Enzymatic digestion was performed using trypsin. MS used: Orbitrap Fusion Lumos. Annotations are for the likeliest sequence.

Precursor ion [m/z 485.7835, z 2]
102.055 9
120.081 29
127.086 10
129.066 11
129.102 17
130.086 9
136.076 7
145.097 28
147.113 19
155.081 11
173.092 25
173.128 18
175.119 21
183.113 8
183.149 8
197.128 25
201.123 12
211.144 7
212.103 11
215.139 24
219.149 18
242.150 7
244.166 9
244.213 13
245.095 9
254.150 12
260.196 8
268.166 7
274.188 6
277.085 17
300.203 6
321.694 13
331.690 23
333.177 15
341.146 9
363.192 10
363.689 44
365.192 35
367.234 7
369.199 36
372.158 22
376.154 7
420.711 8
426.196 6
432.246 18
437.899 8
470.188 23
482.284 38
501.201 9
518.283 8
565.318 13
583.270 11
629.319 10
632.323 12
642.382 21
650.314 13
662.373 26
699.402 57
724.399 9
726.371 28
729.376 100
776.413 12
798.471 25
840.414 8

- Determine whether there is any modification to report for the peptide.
  No reportable modification.

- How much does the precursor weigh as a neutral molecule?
  Mass (neutral) 969.552 Da, computed as (m/z − 1.00728) × 2.

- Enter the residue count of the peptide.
  Length: 10 residues.

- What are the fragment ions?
  * 147.113 = y1 +K
* 333.177 = y3 +AD
* 432.246 = y4 +V
* 642.382 = y6 +PI
* 321.694 = y6^2
* 699.402 = y7 +G
* 798.471 = y8 +V
* 173.092 = b2 +AT
* 129.102 = y1-H2O
* 130.086 = y1-NH3
* 155.081 = b2-H2O
* 254.150 = b3-H2O
* 145.097 = a2
* 244.166 = a3
* 268.166 = int(GPI)
* 367.234 = int(VGPI)

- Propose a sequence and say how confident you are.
  ATVGPIVADK
Confidence: very strong
Probable co-eluting peptide: GAIPNEELK (2+, m/z 485.76): b2 129.066, b3 242.150, y2 260.196, y4 518.283, y5 632.323, y6 729.376